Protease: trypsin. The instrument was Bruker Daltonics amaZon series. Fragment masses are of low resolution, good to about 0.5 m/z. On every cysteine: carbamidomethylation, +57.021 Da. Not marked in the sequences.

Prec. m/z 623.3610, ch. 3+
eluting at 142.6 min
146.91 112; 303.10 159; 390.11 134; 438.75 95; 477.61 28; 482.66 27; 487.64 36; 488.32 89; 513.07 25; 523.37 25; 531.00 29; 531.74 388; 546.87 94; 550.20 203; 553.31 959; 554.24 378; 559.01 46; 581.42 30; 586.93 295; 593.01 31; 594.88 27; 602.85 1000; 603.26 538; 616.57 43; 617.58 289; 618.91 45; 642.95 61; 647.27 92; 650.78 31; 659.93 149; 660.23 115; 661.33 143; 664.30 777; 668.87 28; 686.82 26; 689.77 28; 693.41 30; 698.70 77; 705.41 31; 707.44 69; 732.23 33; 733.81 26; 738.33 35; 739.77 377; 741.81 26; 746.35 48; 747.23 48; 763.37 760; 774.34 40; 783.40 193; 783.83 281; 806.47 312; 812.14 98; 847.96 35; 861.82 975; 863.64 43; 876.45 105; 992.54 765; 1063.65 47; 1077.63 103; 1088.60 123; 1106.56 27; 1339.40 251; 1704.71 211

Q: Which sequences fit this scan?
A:
1. RLNIPLVWLVNCSGVK (99%)

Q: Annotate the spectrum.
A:
m/z 146.91: y1+
m/z 303.10: y3+
m/z 390.11: y4+
m/z 438.75: y8++
m/z 531.74: y9++
m/z 550.20: y5+
m/z 553.31: b9++
m/z 581.42: y10++
m/z 602.85: b10++
m/z 617.58: precursor-H2O+++
m/z 647.27: y6-NH3+
m/z 650.78: b11-H2O++
m/z 659.93: b11++
m/z 664.30: y6+
m/z 686.82: y12++
m/z 707.44: b6+
m/z 733.81: y13-H2O++
m/z 739.77: b12++
m/z 746.35: y7-NH3+
m/z 763.37: y7+
m/z 774.34: b13-H2O++
m/z 783.83: b13++
m/z 806.47: b7+
m/z 812.14: b14++
m/z 861.82: b15++
m/z 876.45: y8+
m/z 992.54: b8+
m/z 1077.63: a9+
m/z 1088.60: b9-NH3+

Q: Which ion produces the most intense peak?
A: The identity of the m/z 602.85 peak is b10++: the first 10 residues (RLNIPLVWLV), charge 2+.

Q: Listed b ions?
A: b6, b7, b8, b9, b10, b11, b12, b13, b14 and b15.

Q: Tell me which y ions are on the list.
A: y1, y3, y4, y5, y6, y7, y8, y9, y10 and y12.